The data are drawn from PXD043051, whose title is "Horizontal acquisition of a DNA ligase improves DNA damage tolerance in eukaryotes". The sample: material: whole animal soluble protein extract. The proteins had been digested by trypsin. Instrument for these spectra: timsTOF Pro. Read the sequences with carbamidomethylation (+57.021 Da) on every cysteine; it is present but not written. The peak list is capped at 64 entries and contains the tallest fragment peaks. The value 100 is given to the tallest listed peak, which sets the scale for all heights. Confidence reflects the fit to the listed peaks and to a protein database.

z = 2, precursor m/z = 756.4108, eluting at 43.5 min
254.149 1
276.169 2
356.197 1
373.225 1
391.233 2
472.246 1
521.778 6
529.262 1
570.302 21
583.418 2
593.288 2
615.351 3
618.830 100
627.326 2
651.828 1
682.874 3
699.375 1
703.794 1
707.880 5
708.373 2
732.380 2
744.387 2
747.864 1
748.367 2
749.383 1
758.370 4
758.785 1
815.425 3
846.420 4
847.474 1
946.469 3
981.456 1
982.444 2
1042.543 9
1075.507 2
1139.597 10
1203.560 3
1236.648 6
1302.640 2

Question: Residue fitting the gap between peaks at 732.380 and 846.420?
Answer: gap=114.040; residue=asparagine (N); residue mass=114.043

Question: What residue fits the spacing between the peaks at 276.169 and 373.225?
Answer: That is a gap of 97.056, so it matches proline (P) (residue mass 97.053).

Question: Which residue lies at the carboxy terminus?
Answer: Arginine (R)

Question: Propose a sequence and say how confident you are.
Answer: FKPPPVNSNIGWR
Estimated confidence: confident, 99%
Not ruled out: n/a

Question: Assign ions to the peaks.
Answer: {"618.830": "y11²⁺", "570.302": "y10²⁺", "1139.597": "y10", "1042.543": "y9", "1236.648": "y11", "521.778": "y9²⁺", "846.420": "y7", "682.874": "y12²⁺", "732.380": "y6", "391.233": "internal PPPV", "276.169": "b2", "356.197": "b3-NH3", "373.225": "b3"}

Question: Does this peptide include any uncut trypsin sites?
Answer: None were missed.